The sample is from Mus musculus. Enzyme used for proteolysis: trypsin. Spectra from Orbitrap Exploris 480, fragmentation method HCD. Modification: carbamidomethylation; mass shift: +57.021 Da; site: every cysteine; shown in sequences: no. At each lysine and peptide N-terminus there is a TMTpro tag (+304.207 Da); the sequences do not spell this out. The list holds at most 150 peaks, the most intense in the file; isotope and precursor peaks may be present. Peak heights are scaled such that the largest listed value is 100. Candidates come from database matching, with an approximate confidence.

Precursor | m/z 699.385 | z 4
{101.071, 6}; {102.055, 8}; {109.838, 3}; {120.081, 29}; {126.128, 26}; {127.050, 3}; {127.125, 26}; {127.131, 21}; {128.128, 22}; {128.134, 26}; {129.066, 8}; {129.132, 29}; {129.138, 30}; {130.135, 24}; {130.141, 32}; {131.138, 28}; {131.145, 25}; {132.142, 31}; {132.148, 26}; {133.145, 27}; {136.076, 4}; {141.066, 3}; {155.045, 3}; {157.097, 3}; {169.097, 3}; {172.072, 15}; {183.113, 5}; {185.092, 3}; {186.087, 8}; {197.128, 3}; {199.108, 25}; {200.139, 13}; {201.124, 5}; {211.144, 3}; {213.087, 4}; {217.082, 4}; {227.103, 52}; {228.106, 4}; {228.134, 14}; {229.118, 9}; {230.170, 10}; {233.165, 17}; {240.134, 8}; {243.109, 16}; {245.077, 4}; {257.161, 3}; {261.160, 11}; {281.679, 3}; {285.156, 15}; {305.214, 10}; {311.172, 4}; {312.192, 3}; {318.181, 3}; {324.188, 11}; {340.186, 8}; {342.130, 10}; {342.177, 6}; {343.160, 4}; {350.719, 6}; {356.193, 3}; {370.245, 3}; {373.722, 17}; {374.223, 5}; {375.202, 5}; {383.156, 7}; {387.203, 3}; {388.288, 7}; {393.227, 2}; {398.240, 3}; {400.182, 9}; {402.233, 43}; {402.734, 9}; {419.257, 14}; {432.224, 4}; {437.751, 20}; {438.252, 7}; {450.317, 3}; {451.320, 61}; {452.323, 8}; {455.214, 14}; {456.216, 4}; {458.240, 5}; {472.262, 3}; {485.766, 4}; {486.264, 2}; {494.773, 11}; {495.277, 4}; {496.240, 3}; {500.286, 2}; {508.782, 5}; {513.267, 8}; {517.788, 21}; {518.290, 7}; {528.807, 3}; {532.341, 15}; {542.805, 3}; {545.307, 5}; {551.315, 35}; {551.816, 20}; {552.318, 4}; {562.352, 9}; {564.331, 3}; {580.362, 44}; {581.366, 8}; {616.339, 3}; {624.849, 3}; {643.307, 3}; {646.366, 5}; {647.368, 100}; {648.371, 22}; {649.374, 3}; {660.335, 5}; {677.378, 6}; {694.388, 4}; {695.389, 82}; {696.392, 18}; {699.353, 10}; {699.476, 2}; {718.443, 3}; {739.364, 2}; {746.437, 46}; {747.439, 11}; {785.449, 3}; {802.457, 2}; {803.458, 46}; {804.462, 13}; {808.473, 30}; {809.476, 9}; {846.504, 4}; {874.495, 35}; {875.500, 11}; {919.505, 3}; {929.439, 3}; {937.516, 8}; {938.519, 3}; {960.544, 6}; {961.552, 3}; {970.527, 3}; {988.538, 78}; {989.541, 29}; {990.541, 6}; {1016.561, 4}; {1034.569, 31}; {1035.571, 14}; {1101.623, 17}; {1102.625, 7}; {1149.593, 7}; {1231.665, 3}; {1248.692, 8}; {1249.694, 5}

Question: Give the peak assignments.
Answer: 451.320 is y1 +K | 580.362 is y2 +E | 695.389 is y3 +D | 808.473 is y4 +I | 937.516 is y5 +E | 1034.569 is y6 +P | 517.788 is y6++ | 1149.593 is y7 +D | 419.257 is b1 +N | 532.341 is b2 +L | 647.368 is b3 +D | 746.437 is b4 +V | 803.458 is b5 +G | 874.495 is b6 +A | 988.538 is b7 +N | 1101.623 is b8 +I | 1248.692 is b9 +F | 562.352 is y2-H2O | 281.679 is y2-H2O++ | 677.378 is y3-H2O | 919.505 is y5-H2O | 1016.561 is y6-H2O | 508.782 is y6-H2O++ | 785.449 is b5-H2O | 970.527 is b7-H2O | 1231.665 is b9-NH3 | 718.443 is a4 | 846.504 is a6 | 960.544 is a7 | 101.071 is int GA-CO | 129.066 is int GA | 157.097 is int VG | 172.072 is int GN | 185.092 is int DP-CO | 186.087 is int AN | 199.108 is int PE-CO | 200.139 is int NI-CO | 201.124 is int LD-CO | 213.087 is int DP | 217.082 is int DE-CO | 227.103 is int PE | 228.134 is int NI | 229.118 is int LD | 233.165 is int IF-CO | 243.109 is int GAN | 245.077 is int DE | 261.160 is int IF | 285.156 is int IGN | 318.181 is int FIG | 340.186 is int PEI | 342.130 is int DPE | 342.177 is int VGAN | 343.160 is int NLD | 356.193 is int GANI | 375.202 is int NIF | 398.240 is int IGNL | 400.182 is int GNLD | 432.224 is int FIGN | 455.214 is int LDPE | 102.055 is immonium E | 120.081 is immonium F | 305.214 is intact tag | 126.128 is reporter | 127.125 is reporter | 127.131 is reporter | 128.128 is reporter | 128.134 is reporter | 129.132 is reporter | 129.138 is reporter | 130.135 is reporter | 130.141 is reporter | 131.138 is reporter | 131.145 is reporter | 132.142 is reporter | 132.148 is reporter | 133.145 is reporter | 228.106 is int PE iso1 | 452.323 is y1 iso1 | 456.216 is int LDPE iso1 | 518.290 is y6++ iso1 | 581.366 is y2 iso1 | 648.371 is b3 iso1 | 649.374 is b3 iso2 | 696.392 is y3 iso1 | 747.439 is b4 iso1 | 804.462 is b5 iso1 | 809.476 is y4 iso1 | 875.500 is b6 iso1 | 938.519 is y5 iso1 | 961.552 is a7 iso1 | 989.541 is b7 iso1 | 990.541 is b7 iso2 | 1035.571 is y6 iso1 | 1102.625 is b8 iso1 | 1249.694 is b9 iso1

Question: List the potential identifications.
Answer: NLDVGANIFIGNLDPEIDEK, 0.99

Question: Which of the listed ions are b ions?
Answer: b1, b2, b3, b4, b5, b6, b7, b8 and b9.